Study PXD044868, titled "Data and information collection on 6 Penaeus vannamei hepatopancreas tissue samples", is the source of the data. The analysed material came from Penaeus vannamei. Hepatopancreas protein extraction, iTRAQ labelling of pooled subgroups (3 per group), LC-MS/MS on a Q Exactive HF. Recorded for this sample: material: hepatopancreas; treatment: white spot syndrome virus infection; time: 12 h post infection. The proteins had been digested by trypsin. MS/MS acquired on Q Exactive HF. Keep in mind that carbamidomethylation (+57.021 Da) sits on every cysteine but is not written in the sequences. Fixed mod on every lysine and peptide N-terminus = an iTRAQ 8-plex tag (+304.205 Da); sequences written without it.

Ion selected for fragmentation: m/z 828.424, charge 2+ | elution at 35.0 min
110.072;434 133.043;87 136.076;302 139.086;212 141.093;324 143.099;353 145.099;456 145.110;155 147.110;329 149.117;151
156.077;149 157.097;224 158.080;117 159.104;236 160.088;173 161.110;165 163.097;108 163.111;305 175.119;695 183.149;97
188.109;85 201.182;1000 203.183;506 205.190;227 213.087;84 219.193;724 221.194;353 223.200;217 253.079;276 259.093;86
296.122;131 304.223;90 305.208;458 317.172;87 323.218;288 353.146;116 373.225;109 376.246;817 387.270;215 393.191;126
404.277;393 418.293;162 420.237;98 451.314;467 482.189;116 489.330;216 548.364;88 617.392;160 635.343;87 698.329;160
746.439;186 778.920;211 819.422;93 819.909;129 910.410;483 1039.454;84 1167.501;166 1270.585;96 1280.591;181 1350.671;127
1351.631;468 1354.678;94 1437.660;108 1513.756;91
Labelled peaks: 175.119 [y1 +R], 393.191 [y3 +SM], 910.410 [y8], 1039.454 [y9 +E], 1167.501 [y10 +Q], 1280.591 [y11 +I], 376.246 [b1 +A], 489.330 [b2 +I], 617.392 [b3 +Q], 746.439 [b4 +E], 1350.671 [b10], 819.422 [parent-H2O^2], 819.909 [parent-NH3^2]
Best hit: AIQEPGFSESMR
Posterior probability: 99%
Chemical formula: C64[13C]7H114N19[15N]O23S | Intensity explained: 22% | Backbone bonds with an ion: 7 of 11 | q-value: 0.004 | Protein's organism: Penaeus vannamei